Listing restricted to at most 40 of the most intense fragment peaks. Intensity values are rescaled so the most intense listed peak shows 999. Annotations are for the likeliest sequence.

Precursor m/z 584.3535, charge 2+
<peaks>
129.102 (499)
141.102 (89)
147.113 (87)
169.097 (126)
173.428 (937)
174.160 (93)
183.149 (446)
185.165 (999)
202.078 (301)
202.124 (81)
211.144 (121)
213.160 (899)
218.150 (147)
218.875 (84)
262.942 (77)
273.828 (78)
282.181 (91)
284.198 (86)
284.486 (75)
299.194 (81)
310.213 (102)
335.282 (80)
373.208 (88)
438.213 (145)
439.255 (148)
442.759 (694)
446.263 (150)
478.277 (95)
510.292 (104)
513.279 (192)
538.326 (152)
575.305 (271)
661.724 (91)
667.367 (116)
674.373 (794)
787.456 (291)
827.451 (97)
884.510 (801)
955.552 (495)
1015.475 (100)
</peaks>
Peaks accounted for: 129.10 = y1-H2O | 141.10 = internal AP-CO | 147.11 = y1 | 169.10 = internal AP | 183.15 = internal PI-CO | 185.17 = a2 | 211.14 = internal PI | 213.16 = b2 | 218.15 = y2 | 282.18 = internal API | 284.20 = b3 | 310.21 = internal PIV | 439.26 = internal PIVE | 442.76 = y8^2+ | 446.26 = y4 | 478.28 = y9^2+ | 538.33 = internal PIVEV | 575.31 = y5 | 667.37 = internal PIVEVE | 674.37 = y6 | 787.46 = y7 | 884.51 = y8 | 955.55 = y9
Candidate: LVAPIVEVEAK
Assignment confidence: 0.99
Modified residues: none; Calculated mass: 1166.6911 Da; Precursor mass error: +1.2 ppm; Intensity explained: 74%; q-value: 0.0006; Taxon: Salmo salar; Precursor neutral mass: 1166.692 Da

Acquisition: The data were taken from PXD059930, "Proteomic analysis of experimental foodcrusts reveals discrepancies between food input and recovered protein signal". Salmon, beef fat and beetroot were mixed in 20% steps (21 mixtures), cooked repeatedly in ceramic vessels and the charred foodcrust was sampled after the 1st, 5th and 9th cooking and after 52 days of burial. Proteomics tested how well the recovered proteins reflect the food input. This deposit holds a few food reference runs and a foodcrust run. The protein sample was treated with trypsin for digestion. Instrument = Orbitrap Fusion; fragmentation = HCD.